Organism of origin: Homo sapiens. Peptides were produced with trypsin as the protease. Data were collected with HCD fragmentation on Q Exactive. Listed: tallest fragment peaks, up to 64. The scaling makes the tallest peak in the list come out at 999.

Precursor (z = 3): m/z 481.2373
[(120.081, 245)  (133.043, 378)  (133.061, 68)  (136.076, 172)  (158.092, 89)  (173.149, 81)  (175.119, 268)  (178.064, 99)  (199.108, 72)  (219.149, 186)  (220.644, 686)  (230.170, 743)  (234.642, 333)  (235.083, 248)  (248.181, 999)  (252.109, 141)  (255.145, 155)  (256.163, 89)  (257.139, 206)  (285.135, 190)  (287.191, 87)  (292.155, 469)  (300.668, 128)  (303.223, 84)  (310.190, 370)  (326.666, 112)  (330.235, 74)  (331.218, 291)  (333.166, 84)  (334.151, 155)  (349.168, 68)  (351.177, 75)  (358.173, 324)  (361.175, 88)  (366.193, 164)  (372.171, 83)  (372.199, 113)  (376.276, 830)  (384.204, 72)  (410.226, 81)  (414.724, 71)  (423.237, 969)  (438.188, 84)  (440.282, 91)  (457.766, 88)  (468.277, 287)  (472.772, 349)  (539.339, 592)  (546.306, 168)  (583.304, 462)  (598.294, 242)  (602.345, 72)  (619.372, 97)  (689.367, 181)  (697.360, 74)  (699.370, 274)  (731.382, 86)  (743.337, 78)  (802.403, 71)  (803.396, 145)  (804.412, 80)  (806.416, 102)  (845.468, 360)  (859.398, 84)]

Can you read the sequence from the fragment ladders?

Precursor m/z 481.2373, charge 3+, neutral mass 1440.690 Da.

The y series is read from the C-terminus and starts from water plus a proton (19.018):
y1 376.276: +357.258 = K(+229.16)
y2 539.339: +163.063 = Y
y3 699.370: +160.031 = C(+57.02)
y4 859.398: +160.028 = C(+57.02)
From the last y ion to the whole peptide (MH+): 582.30 = an open gap

b ladder, read from the N-terminal end, beginning with a proton (1.007):
b1 331.218: +330.211 = T with the terminal +229.16
b2 468.277: +137.059 = H
b3 583.304: +115.027 = D
b4 743.337: +160.033 = C(+57.02)
Last b -> MH+ - H2O (whole peptide): 680.35 = an open gap

Result: [TMT6plex]-THDC[Carbamidomethyl]C[Carbamidomethyl]YK[TMT6plex], 1440.690 Da (calculated).

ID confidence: 99%
Peak identities:
376.276	y1
230.170	whole tag
539.339	y2
292.155	b3++
583.304	b3
133.043	immonium C(cam)
234.642	b2++
331.218	b1
468.277	b2
699.370	y3
136.076	immonium Y
440.282	a2
303.223	a1
859.398	y4
372.171	b4++
743.337	b4